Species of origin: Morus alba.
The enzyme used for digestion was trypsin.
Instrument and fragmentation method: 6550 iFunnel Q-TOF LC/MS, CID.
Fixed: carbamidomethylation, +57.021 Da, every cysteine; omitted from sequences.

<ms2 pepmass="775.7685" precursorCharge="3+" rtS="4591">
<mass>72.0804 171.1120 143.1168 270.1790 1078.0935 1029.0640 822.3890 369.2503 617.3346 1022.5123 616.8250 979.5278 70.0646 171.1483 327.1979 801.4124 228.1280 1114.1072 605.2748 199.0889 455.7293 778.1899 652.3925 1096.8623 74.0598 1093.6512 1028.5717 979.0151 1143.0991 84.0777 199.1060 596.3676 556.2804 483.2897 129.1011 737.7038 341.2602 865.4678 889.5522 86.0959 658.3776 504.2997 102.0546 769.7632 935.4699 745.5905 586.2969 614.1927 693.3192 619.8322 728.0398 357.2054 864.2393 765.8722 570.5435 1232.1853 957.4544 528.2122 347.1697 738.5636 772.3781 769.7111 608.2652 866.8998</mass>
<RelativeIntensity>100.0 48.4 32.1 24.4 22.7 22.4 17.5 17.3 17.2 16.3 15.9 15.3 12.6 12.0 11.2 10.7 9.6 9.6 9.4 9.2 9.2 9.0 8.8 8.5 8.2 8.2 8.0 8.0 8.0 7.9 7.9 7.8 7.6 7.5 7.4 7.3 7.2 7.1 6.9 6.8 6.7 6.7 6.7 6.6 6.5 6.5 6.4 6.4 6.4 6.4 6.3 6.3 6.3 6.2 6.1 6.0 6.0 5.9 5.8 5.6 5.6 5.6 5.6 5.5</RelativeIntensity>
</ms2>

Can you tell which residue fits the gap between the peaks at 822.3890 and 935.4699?
Gap 113.0809: leucine or isoleucine (L/I), residue mass 113.0841.

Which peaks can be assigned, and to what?
- y1^2, 74.0598
- y5, 608.2652
- y7, 822.3890
- y8, 935.4699
- y9, 1022.5123
- y11^2, 616.8250
- y15^2, 801.4124
- y16^2, 865.4678
- y18^2, 979.0151
- y19^2, 1028.5717
- y20^2, 1078.0935
- b2, 171.1120
- b3, 270.1790
- b4, 369.2503
- b5, 483.2897
- b6, 596.3676
- b11, 1093.6512
- b13^2, 652.3925
- y1-18, 129.1011
- y3-18, 347.1697
- a2, 143.1168
- precursor-18^3, 769.7632
- imm(P), 70.0646
- imm(V), 72.0804
- imm(L/I), 86.0959
- imm(E), 102.0546

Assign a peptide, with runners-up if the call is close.
- VAVVNLKPGQSPISITINEMSK (confident)